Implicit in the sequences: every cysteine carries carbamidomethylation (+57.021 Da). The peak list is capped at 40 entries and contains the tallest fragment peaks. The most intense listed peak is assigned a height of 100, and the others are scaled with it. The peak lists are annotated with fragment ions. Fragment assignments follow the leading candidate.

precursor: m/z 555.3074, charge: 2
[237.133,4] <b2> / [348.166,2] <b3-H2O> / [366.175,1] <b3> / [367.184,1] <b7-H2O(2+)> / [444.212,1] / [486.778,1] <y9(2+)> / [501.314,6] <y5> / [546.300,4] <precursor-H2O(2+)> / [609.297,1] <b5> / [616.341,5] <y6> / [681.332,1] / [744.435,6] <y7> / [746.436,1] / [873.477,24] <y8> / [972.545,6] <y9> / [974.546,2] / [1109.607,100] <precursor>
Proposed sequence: HVEKDAALAR (almost certain, 99%)
Modified residues: none | Molecular formula: C47H80N16O15 | Mass error: +1.2 ppm | Bonds covered: 5 of 9 | Taxon: Caulobacter vibrioides | Precursor neutral mass: 1108.600 Da | Stretches of unproven order: A6-R10

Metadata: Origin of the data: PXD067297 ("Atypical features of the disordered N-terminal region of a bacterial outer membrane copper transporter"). The biological material was derived from Caulobacter vibrioides NA1000. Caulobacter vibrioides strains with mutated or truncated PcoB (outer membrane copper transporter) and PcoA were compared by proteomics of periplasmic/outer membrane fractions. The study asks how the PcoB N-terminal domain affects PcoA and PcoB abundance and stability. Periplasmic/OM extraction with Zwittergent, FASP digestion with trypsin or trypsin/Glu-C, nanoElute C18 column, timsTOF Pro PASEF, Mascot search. Experimental condition: strain: NA1000; medium: PYE. Digestion was done with trypsin. Instrument for these spectra: timsTOF Pro.